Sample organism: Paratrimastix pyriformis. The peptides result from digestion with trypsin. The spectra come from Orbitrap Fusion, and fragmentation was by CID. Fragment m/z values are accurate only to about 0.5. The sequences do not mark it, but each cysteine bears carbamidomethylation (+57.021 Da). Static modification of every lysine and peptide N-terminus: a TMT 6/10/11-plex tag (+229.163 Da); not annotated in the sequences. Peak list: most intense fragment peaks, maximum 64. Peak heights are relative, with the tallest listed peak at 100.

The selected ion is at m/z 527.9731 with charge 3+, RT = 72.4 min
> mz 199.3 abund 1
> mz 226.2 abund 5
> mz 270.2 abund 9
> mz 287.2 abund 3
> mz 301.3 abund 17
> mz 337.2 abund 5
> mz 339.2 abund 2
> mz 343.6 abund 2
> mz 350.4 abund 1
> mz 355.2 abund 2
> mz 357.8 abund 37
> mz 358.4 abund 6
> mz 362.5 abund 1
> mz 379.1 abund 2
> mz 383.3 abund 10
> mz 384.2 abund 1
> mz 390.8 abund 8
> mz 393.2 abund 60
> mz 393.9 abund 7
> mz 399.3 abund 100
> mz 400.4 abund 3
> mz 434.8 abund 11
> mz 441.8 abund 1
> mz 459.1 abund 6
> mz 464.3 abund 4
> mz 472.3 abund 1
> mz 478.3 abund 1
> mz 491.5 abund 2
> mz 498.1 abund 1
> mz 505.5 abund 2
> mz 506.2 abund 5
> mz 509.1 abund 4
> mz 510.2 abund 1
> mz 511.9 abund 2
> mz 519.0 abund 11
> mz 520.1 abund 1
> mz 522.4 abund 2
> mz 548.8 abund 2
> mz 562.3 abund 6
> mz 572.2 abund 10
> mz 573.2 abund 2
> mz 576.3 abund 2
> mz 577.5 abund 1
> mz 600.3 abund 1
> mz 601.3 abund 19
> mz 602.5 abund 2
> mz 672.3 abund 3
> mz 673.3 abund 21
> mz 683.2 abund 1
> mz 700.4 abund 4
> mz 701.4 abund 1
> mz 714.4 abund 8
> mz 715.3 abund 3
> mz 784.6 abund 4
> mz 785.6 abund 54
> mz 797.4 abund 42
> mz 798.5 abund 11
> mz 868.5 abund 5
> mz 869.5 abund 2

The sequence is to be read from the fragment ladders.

The precursor is at m/z 527.9731, its charge is 3+, and its neutral mass is 1580.897 Da.

y series, C-terminal residue first, counted from water plus a proton (19.018):
y ion 459.1: +440.1 = an unresolved gap
y ion 572.2: +113.1 = L/I
y ion 700.4: +128.2 = Q
y ion 797.4: +97.0 = P
y ion 868.5: +71.1 = A
Delta (MH+ - last y): 713.4 = an unresolved gap

Take a proton (1.007) as the start and read the b series from the N-terminus:
b1 393.2: +392.2 = Y with the terminal +229.16
b2 464.3: +71.1 = A
b3 601.3: +137.0 = H
b4 714.4: +113.1 = L/I

From these steps alone: YAHLAPQL<440.1>. L stands for leucine or isoleucine, which have the same mass.

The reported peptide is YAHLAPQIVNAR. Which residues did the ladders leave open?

Gap 440.1 -> VNAR (440.250)
Total: 1580.899 Da calculated, 1580.897 Da from the precursor.

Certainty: 0.99
Peak assignments: b3 2+ at 301.3 | b4 2+ at 357.8 | b1 at 393.2 | y7 2+ at 399.3 | y8 2+ at 434.8 | y4 at 459.1 | b2 at 464.3 | y9 2+ at 491.5 | b8 2+ at 562.3 | y5 at 572.2 | b3 at 601.3 | b3 iso1 at 602.5 | y6 at 700.4 | y6 iso1 at 701.4 | b4 at 714.4 | b4 iso1 at 715.3 | y7 at 797.4 | y7 iso1 at 798.5 | y8 at 868.5 | y8 iso1 at 869.5